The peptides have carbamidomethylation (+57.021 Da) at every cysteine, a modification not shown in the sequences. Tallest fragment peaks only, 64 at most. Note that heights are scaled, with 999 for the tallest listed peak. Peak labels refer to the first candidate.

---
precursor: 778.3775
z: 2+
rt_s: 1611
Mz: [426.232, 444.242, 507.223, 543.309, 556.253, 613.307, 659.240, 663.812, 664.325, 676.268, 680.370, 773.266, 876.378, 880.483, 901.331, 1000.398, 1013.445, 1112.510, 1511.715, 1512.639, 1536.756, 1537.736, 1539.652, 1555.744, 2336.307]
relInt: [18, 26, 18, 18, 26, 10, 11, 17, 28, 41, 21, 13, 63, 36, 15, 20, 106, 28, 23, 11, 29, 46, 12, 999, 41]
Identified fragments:
ion	m/z
b4-H2O	426.232
b4	444.242
y8++	507.223
b5	543.309
y5-NH3	659.240
y5	676.268
b6	680.370
y7	876.378
b8	880.483
y8	1013.445
y9	1112.510
precursor	1555.744
ID: TQTLVHVTPDECR
Posterior probability: 90%
Share of listed intensity explained: 83%
Source protein: Coagulation factor X-like (prozb, A0A8C9ZCM0)

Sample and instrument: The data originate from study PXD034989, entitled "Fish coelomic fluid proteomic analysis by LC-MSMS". Protease for the digest: trypsin. MS/MS acquired on timsTOF Pro.